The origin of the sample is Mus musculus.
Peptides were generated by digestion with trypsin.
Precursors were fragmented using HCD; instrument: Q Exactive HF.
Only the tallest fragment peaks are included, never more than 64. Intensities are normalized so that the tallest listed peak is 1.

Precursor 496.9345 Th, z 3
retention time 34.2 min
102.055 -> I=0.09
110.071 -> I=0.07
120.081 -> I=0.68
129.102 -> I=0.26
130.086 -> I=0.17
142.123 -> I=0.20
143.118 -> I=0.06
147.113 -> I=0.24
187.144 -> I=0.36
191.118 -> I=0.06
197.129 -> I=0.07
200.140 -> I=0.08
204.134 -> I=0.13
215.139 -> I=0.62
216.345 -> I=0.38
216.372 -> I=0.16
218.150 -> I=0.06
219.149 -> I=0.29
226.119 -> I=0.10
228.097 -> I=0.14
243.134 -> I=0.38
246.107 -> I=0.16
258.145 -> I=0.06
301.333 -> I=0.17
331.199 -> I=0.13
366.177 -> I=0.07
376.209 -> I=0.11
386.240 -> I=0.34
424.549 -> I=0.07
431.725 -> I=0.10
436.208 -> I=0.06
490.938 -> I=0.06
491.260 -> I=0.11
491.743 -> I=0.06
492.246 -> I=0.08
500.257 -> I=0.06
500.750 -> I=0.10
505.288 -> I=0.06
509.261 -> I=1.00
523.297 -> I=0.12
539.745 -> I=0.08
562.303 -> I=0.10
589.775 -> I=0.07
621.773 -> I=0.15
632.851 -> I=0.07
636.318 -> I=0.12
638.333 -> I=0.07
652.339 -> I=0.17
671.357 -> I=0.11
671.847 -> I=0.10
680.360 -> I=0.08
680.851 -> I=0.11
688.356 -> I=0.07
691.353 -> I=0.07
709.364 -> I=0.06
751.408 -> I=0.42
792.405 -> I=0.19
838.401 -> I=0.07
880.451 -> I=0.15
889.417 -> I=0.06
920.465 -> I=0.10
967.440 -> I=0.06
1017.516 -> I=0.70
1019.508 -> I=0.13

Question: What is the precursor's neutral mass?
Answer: 1487.782 Da, from (m/z − 1.00728) × 3.

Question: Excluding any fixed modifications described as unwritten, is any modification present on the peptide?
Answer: Modifications to report: none.

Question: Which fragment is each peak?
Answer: 147.11 y1 +K, 691.35 y5, 792.41 y6 +T, 920.47 y7 +Q, 1017.52 y8 +P, 509.26 y8++, 688.36 y12++, 215.14 b2 +IT, 671.85 b12++, 129.10 y1-H2O, 130.09 y1-NH3, 258.15 y2-NH3, 500.26 y8-H2O++, 500.75 y8-NH3++, 197.13 b2-H2O, 680.36 b7-NH3, 187.14 a2, 491.26 parent-NH3+++, 228.10 TSG-H2O internal, 246.11 TSG internal, 102.06 imm. E

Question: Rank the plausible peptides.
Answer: ITSGIPQTERMQK
Confidence in the match: 0.99

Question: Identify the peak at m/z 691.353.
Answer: You are looking at y5 at m/z 691.353, which corresponds to the last 5 residues (ERMQK), charge 1+.